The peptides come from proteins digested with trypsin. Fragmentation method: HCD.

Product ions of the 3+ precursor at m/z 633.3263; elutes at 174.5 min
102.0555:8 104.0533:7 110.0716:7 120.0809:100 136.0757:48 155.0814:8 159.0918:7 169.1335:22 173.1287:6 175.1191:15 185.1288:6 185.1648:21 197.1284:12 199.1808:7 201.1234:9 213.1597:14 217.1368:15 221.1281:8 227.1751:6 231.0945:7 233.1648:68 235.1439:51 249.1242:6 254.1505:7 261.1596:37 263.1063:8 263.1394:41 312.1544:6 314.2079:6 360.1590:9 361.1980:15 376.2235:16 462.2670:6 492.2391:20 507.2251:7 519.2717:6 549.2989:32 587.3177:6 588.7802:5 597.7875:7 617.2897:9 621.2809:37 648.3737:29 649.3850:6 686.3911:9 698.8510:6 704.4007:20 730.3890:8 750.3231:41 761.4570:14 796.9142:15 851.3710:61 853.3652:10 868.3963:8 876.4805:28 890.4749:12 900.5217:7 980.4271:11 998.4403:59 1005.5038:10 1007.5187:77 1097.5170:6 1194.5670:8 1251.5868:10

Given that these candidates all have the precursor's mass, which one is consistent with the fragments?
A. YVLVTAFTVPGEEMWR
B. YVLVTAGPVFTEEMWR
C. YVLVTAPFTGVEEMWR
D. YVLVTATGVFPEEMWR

B, i.e. YVLVTAGPVFTEEMWR. Number of matched b and y ions: 8 for A, 15 for B, 8 for C and 8 for D.

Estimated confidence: high
What each peak is: F immonium at 120.0809; y6 at 851.3710; y7 at 998.4403; a2 at 235.1439; Y immonium at 136.0757; b2 at 263.1394; y5 at 750.3231; y4 at 621.2809; internal PV-CO at 169.1335; internal VL-CO at 185.1648; b7 at 704.4007; y3 at 492.2391; b3 at 376.2235; y1 at 175.1191; y2 at 361.1980; internal VL at 213.1597; internal PV at 197.1284; y7-H2O at 980.4271; y10 at 1251.5868; y10-H2O²⁺ at 617.2897; b7-H2O at 686.3911; internal VT at 201.1234; internal FT-CO at 221.1281; E immonium at 102.0555; internal GP at 155.0814; y9 at 1194.5670; internal GPV at 254.1505; W immonium at 159.0918; M immonium at 104.0533; b9 at 900.5217; y9²⁺ at 597.7875; y8 at 1097.5170; internal FT at 249.1242; internal VT-CO at 173.1287; internal LVT at 314.2079; y9-H2O²⁺ at 588.7802